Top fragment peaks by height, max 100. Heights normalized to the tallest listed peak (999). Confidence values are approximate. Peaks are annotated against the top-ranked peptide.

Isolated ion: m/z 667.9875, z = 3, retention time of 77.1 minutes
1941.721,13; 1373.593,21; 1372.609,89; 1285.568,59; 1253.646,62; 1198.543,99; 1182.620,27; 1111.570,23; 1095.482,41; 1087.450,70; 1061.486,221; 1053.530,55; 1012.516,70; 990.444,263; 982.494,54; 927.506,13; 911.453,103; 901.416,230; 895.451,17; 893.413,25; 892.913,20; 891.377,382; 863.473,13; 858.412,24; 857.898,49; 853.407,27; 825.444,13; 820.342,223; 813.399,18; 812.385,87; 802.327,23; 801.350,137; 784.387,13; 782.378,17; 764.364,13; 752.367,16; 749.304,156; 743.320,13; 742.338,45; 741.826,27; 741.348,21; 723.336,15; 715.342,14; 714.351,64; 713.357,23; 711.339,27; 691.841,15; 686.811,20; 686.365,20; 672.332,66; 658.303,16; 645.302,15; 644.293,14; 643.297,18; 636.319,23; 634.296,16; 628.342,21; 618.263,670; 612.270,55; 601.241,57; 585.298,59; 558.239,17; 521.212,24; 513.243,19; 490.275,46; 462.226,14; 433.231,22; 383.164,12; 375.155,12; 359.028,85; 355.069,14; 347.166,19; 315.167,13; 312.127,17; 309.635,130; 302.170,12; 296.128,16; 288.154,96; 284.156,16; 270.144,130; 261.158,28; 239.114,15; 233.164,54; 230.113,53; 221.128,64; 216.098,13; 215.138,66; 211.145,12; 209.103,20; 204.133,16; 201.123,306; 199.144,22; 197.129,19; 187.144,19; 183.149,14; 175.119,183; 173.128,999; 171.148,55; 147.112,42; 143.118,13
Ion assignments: y1 175.119 | y3 347.166 | y4 521.212 | y5 618.263 | y5^2 309.635 | y6 749.304 | y6^2 375.155 | y7 820.342 | y8 891.377 | y9 990.444 | y10 1061.486 | y11 1198.543 | y12 1285.568 | y12^2 643.297 | y13 1372.609 | y13^2 686.811 | y15^2 801.350 | y16^2 857.898 | y17^2 901.416 | b2 201.123 | b3 288.154 | b11 1111.570 | b12 1182.620 | b13 1253.646 | y5-NH3 601.241 | y7-H2O 802.327 | y14-H2O^2 741.826 | y17-NH3^2 892.913 | b3-H2O 270.144 | b9-H2O^2 462.226 | a2 173.128 | internal LT-CO 187.144 | internal LT-H2O 197.129 | internal HA 209.103 | internal LT 215.138 | internal QS 216.098 | internal TQ 230.113 | internal SLT 302.170 | internal SSH 312.127 | internal SSHA 383.164 | y17-NH3^2 13C 893.413
Plausible peptides:
* SLSLTQSSHAVAAMPC[Propionamide]GDR (confidence 90%)
Elemental formula: C81H136N26O29S2 | Calculated mass: 2000.9408 Da | Bonds covered: 15 of 18 | From protein: E3 ubiquitin-protein ligase TRIM56 (Trim56, Q80VI1) | Taxon: Mus musculus | Observed mass: 2000.941 Da | Residues the ladder does not order: S1-L2, T5-Q6, G17-D18

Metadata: The sample was taken from Mus musculus. Conditions of this sample: strain: Pkd1 flox/flox; Pax8rtTA; TetOCre; material: primary kidney cell culture; extract: anti-Anks3 immunoprecipitate, 75 kDa gel band. For digestion, trypsin was used. Measurements were performed with Q Exactive Plus as the instrument.